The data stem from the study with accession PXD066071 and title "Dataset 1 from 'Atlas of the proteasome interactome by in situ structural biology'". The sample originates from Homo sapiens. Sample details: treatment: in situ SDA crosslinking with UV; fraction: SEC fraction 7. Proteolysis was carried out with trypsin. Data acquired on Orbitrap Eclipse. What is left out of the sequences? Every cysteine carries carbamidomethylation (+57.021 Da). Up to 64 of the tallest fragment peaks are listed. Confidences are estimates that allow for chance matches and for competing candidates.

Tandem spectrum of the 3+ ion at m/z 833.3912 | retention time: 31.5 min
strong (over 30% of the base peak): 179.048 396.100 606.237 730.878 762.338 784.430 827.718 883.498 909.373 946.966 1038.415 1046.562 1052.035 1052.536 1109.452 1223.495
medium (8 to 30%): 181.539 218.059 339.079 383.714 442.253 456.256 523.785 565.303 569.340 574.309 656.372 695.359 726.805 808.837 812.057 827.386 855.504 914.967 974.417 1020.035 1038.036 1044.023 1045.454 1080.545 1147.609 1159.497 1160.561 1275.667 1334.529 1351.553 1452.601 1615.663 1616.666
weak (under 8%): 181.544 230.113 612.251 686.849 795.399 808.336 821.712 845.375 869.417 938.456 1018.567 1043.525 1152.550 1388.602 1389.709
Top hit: RIADISQVYTQNAEM(ox)RPLGCC - 0.99
Formula: C102H168N32O35S3
Calculated monoisotopic mass: 2497.1512 Da
Explained intensity: 95%
Backbone bonds with an ion: 16 of 20
From protein: Proteasome subunit alpha type-6 (PSMA6, P60900)
Protein's organism: Homo sapiens
Peptide ends: one end was not made by the enzyme
Stretches of unproven order: R1-D4, P17-L18
Annotation: 179.048 = y1+, 218.059 = internal-GC, 230.113 = internal-TQ, 339.079 = y2+, 383.714 = b7-H2O++, 396.100 = y3+, 442.253 = b8++, 456.256 = b4+, 523.785 = b9++, 565.303 = b10-H2O++, 569.340 = b5+, 574.309 = b10++, 606.237 = y5+, 612.251 = y10++, 656.372 = b6+, 686.849 = b12-NH3++, 695.359 = b12++, 726.805 = y12++, 730.878 = b13++, 762.338 = y6+, 784.430 = b7+, 795.399 = b14++, 808.336 = y13++, 808.837 = y13++ isotope, 812.057 = prec-CH4SO+++, 827.386 = prec-H2O+++, 827.718 = prec-NH3+++, 845.375 = y7-CH4SO+, 855.504 = a8+, 883.498 = b8+, 909.373 = y7+, 938.456 = b16-NH3++, 946.966 = b16++, 974.417 = y8-CH4SO+, 1018.567 = a9+, 1038.415 = y8+, 1043.525 = b18-NH3++, 1044.023 = b18-NH3++ isotope, 1045.454 = y9-CH4SO+, 1046.562 = b9+, 1052.035 = b18++, 1052.536 = b18++ isotope, 1080.545 = b19++, 1109.452 = y9+, 1147.609 = b10+, 1159.497 = y10-CH4SO+, 1160.561 = b20++, 1223.495 = y10+, 1275.667 = b11+, 1334.529 = y11-NH3+, 1351.553 = y11+, 1388.602 = y12-CH4SO+, 1389.709 = b12+, 1452.601 = y12+, 1615.663 = y13+, 1616.666 = y13+ isotope